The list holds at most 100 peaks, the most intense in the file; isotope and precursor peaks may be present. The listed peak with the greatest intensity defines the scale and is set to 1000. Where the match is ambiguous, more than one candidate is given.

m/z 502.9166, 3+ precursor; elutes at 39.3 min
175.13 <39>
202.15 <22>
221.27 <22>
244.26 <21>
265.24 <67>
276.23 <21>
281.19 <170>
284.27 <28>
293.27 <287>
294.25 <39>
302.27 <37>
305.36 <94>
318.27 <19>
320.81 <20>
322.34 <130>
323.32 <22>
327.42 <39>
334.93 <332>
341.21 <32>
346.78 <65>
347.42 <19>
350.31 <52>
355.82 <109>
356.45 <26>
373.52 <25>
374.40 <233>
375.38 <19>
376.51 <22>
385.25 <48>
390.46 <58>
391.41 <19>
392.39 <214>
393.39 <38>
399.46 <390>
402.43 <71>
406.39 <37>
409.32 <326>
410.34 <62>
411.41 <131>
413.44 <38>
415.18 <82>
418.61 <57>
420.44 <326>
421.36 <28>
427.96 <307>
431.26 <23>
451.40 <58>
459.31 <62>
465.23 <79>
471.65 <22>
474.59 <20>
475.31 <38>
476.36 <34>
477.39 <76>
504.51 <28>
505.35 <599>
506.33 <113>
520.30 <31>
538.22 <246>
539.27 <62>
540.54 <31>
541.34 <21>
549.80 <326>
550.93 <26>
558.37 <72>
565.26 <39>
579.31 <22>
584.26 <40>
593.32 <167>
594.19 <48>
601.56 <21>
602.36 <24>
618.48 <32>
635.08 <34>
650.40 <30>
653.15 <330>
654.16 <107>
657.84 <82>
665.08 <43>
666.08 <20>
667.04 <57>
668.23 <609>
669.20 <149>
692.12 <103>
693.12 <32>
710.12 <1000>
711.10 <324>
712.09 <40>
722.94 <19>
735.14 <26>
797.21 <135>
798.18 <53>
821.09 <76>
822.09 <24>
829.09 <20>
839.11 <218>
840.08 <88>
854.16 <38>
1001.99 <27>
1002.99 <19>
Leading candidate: (itraq8)-SIYEGDESFR (0.99)
Chemical formula: C59[13C]7H99N16[15N]O23 | Calculated monoisotopic mass: 1505.7305 Da | Error: -1.7 ppm | Intensity explained: 57% | Bonds covered: 8 of 9 | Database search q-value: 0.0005 | From protein: RWD domain-containing protein 4 (Rwdd4, Q569B7) | Location: 16-25 | Order not shown by the fragments: S1-I2
Identified fragments: 175.13 y1 | 322.34 y2 | 355.82 y6^2 | 409.32 y3 | 410.34 y3+i | 420.44 y7^2 | 427.96 b5^2 | 505.35 b2 | 506.33 b2+i | 538.22 y4 | 539.27 y4+i | 549.80 b7^2 | 593.32 b8^2 | 653.15 y5 | 654.16 y5+i | 657.84 b9-H2O^2 | 668.23 b3 | 669.20 b3+i | 710.12 y6 | 711.10 y6+i | 797.21 b4 | 798.18 b4+i | 839.11 y7 | 840.08 y7+i

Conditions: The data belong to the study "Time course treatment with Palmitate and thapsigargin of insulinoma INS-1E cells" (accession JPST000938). The origin of the sample is Rattus rattus. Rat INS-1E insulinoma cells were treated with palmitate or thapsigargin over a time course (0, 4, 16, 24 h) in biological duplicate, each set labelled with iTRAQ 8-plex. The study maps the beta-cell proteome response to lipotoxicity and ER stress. Experimental condition: material: INS-1E insulinoma cells; strain: INS-1E. Proteins were digested with trypsin. Instrument: LTQ Orbitrap Velos, CID. Fragments were measured at unit resolution, so match them within 0.5 m/z.